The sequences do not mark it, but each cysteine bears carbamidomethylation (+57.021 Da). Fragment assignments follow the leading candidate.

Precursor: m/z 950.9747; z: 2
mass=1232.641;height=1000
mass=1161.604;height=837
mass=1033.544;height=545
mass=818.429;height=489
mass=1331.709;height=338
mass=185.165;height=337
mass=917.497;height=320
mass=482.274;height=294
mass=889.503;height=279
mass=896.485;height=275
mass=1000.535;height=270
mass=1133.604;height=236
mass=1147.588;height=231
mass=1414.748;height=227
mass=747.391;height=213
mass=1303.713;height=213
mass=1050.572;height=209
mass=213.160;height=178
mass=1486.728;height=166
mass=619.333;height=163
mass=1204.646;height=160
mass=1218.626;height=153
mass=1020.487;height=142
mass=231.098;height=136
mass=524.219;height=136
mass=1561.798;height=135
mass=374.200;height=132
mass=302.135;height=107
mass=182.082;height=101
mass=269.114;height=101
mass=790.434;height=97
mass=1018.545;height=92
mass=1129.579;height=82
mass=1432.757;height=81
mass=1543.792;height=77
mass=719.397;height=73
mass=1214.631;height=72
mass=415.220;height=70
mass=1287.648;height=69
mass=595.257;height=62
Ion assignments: y(1) +Y at 182.08, y(2) +S at 269.11, y(13) at 1486.73, b(2) +VI at 213.16, b(4) +SD at 415.22, b(8) at 896.49, b(9) +H at 1033.54, b(10) +Q at 1161.60, b(11) +A at 1232.64, b(12) +V at 1331.71, b(13) +T at 1432.76, b(14) +E at 1561.80, b(11)-18 at 1214.63, b(13)-18 at 1414.75, b(14)-18 at 1543.79, a(2) at 185.17, a(10) at 1133.60, a(11) at 1204.65, a(12) at 1303.71, internal-TE at 231.10, internal-TEA at 302.14, internal-DPRI at 482.27, internal-PRIDH at 619.33, internal-PRIDHQ at 747.39
Ranked matches: {"VISDPRIDHQAVTEASY": "firm"}
Share of listed intensity explained: 68%
Cleavages seen: 11 of 16
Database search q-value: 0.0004
Order not fixed by the main ion series: V1-I2, S3-D4, P5-D8

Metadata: Sampled organism(s): Caenorhabditis elegans. Experimental condition: strain: syp-4::ha(ie29); gfp::cosa-1(meIs8); genotype: HA-tagged SYP-4, GFP-tagged COSA-1; material: meiotic nuclei from germline; time: young adult (48 hours after L1); medium: peptone-enriched nematode growth medium with E. coli OP50; treatment: bait: anti-HA antibody (SYP-4::HA); extract: anti-HA immunoprecipitation, in-gel digestion. Proteolysis was carried out with chymotrypsin.